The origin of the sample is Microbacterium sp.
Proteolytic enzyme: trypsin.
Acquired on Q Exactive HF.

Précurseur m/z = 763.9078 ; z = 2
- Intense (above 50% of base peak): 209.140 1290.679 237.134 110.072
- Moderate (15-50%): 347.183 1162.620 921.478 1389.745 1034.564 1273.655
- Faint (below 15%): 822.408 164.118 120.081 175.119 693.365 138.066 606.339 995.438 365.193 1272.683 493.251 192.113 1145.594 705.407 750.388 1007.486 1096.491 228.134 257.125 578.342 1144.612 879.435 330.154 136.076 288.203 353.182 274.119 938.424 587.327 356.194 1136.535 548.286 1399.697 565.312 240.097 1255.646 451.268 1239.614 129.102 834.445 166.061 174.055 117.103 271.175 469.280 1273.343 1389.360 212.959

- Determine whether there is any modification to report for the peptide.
  No modification to report.

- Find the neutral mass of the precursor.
  By the relation M = (m/z − 1.00728) × 2, M is 1525.801 Da.

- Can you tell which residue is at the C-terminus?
  That is arginine (R).

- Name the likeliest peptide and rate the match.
  HVQQLVEQNYLR, firm

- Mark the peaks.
  209.14: a_2, 1290.68: y_10, 237.13: b_2, 110.07: imm H, 347.18: b_3-H2O, 1162.62: y_9, 921.48: y_7, 1389.75: y_11, 1034.56: y_8, 1273.66: y_10-NH3, 822.41: y_6, 175.12: y_1, 693.37: y_5, 606.34: b_5, 365.19: b_3, 493.25: b_4, 1145.59: y_9-NH3, 705.41: b_6, 228.13: int VQ, 257.13: int QQ, 578.34: a_5, 1144.61: y_9-H2O, 136.08: imm Y, 288.20: y_2, 356.19: int VQQ, 548.29: y_4-NH3, 565.31: y_4, 451.27: y_3, 1239.61: b_10, 834.45: b_7, 271.18: y_2-NH3, 469.28: int VQQL

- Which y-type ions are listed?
  y1, y2, y3, y4, y5, y6, y7, y8, y9, y10 and y11.